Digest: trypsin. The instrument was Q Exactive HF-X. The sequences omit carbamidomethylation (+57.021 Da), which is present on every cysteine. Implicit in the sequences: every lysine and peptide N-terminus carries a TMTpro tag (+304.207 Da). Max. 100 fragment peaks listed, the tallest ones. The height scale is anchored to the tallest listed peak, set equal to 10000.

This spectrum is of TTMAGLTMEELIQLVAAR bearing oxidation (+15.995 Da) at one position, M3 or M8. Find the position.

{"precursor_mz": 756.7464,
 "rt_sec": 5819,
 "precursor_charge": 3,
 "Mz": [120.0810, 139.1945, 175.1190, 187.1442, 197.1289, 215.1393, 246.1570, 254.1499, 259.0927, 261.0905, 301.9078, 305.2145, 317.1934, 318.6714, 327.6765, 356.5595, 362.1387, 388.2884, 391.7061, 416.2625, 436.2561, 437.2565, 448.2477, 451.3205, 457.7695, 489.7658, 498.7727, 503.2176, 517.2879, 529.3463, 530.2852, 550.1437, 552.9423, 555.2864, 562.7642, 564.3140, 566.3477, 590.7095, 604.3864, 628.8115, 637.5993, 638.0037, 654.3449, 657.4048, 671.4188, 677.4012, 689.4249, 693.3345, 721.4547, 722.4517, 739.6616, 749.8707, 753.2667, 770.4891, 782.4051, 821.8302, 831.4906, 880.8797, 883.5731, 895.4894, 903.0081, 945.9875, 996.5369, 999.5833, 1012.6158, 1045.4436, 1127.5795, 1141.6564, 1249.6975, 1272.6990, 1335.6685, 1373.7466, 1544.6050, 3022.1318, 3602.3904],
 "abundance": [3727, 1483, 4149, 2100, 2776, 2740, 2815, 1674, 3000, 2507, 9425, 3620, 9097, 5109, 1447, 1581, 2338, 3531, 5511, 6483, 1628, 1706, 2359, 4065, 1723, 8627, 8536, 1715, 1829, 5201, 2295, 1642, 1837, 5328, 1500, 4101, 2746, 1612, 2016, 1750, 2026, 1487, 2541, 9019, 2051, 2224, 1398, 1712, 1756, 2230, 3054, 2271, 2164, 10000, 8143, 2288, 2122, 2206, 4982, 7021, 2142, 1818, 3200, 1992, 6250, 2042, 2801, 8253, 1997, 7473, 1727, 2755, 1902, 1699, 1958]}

The assignment to M3 agrees with b5+ at 782.4051, b6+ at 895.4894 and y11+ at 1272.6990, while the assignment to M8 does not. M3 carries the modification: TTM(ox)AGLTMEELIQLVAAR.

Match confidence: 0.99
Peak assignments: y1+ = 175.1190; y2+ = 246.1570; y3+ = 317.1934; y4+ = 416.2625; y5+ = 529.3463; y6+ = 657.4048; y7+ = 770.4891; y8+ = 883.5731; y9+ = 1012.6158; y10+ = 1141.6564; y11+ = 1272.6990; y12+ = 1373.7466; b3+ = 654.3449; b5+ = 782.4051; b6+ = 895.4894; b7+ = 996.5369; b8+ = 1127.5795; b6-CH4SO+ = 831.4906; int TME = 362.1387; int MEEL = 503.2176; tag ion = 305.2145